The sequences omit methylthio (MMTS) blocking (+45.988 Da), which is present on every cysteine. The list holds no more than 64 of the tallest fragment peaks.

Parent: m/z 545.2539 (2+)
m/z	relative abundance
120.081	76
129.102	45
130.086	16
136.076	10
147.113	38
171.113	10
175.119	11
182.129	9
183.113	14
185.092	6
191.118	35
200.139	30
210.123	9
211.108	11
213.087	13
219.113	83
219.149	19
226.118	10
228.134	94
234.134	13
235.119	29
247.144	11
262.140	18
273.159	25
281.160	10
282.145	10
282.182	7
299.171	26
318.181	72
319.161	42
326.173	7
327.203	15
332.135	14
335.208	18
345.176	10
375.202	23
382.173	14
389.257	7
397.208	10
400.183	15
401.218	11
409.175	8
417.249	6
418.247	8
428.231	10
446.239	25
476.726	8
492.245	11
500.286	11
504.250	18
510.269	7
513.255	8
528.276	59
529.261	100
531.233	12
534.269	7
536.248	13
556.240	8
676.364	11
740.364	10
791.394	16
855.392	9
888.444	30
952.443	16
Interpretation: HPDLAFM(ox)DK - 99%
PTMs: oxidation on M7
Elemental formula: C48H72N12O15S
Calculated mass: 1088.4961 Da
Precursor mass error: -2.6 ppm
Share of listed intensity explained: 30%
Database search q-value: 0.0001
Protein match: Uncharacterized protein (AXG93_1052s1320, A0A176VU33)
Taxon: Marchantia polymorpha
Stretches of unproven order: L4-A5
Assigned peaks: 120.08 imm. F, 129.10 y(1)-H2O, 130.09 y(1)-NH3, 147.11 y(1), 235.12 b(2), 262.14 y(2), 332.14 b(3)-H2O, 345.18 y(3)-CH4SO, 409.18 y(3), 476.73 y(8)++, 492.25 y(4)-CH4SO, 513.26 p-CH4SO++, 534.27 b(5), 536.25 p-H2O++, 556.24 y(4), 676.36 y(6)-CH4SO, 740.36 y(6), 791.39 y(7)-CH4SO, 855.39 y(7), 888.44 y(8)-CH4SO, 952.44 y(8)

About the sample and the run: Taxon: Marchantia polymorpha. The protease here was trypsin. Spectra were recorded on Orbitrap Exploris 480 using HCD fragmentation.